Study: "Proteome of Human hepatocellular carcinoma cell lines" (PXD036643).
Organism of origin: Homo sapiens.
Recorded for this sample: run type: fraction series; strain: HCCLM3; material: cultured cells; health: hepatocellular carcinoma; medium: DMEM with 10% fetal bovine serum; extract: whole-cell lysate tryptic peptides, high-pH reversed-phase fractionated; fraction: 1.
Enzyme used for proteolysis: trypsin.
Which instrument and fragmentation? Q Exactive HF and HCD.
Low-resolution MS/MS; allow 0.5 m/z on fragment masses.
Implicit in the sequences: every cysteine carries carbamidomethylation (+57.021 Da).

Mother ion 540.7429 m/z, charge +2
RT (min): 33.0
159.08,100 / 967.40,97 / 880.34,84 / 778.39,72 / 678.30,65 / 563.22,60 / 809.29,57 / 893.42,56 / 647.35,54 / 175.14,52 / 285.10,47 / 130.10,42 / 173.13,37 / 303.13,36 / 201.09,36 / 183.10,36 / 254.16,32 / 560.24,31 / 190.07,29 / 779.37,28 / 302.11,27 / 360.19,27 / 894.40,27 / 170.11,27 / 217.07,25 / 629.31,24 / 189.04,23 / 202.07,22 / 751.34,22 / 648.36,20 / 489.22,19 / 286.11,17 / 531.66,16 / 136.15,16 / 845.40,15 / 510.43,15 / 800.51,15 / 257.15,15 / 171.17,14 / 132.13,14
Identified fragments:
y8 967.40
y7 880.34
b7 778.39
y5 678.30
y4 563.22
y6 809.29
y1 175.14
y2-H2O 285.10
a2 173.13
y2 303.13
b2 201.09
b2-H2O 183.10
b3-H2O 254.16
b7 13C 779.37
parent-H2O^2 531.66
Top candidate: LSAMDMEQR
Assignment confidence: 99%
Monoisotopic mass: 1079.4740 Da
Precursor error: -2.5 ppm
Cleavages seen: 7 of 8
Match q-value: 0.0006
Measured neutral mass: 1079.471 Da
Specificity: one end was not made by the enzyme
Residues the ladder does not order: M6-E7